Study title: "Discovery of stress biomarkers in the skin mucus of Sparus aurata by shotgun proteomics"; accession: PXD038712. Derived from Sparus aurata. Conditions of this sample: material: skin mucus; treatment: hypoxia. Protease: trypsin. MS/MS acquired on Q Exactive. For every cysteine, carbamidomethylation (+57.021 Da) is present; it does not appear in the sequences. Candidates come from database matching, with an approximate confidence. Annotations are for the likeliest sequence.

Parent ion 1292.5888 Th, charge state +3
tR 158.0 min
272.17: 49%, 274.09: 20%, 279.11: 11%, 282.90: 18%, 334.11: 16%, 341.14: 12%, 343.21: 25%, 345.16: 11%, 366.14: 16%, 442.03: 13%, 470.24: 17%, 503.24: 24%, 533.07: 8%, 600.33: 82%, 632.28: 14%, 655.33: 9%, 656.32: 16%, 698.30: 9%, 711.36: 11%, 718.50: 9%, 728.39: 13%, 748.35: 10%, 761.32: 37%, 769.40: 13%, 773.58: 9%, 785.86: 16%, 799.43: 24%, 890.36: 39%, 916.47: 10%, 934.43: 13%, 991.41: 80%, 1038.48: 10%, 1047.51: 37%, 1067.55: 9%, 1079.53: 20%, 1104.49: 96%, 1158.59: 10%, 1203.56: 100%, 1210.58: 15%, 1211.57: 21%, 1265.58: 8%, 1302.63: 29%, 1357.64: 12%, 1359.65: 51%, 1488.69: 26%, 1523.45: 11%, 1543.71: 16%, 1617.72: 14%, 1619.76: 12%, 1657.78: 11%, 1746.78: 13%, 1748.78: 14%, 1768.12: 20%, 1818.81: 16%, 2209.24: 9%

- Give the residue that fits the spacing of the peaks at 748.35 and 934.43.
  The interval measures 186.08 and matches tryptophan (W), residue mass 186.08.

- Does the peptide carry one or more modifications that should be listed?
  Nope.

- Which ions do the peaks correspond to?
  272.17  y2 +PR
343.21  y3 +A
503.24  y4 +C
632.28  y5 +E
761.32  y6 +E
890.36  y7 +E
991.41  y8 +T
1104.49  y9 +L
1203.56  y10 +V
1302.63  y11 +V
1359.65  y12 +G
1488.69  y13 +E
1617.72  y14 +E
1746.78  y15 +E
279.11  b2 +FM
748.35  b6
934.43  b7 +W
1047.51  b8 +L
1210.58  b9 +Y
1357.64  b10 +F
1543.71  b12 +DA
345.16  int. CLA
470.24  int. PIMQ
656.32  int. PIMQW
769.40  int. PIMQWL

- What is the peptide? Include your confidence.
  FMPIMQWLYFDALECLAEEEGVVLTEEECAPR 0.99

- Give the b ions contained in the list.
  b2, b6, b7, b8, b9, b10 and b12.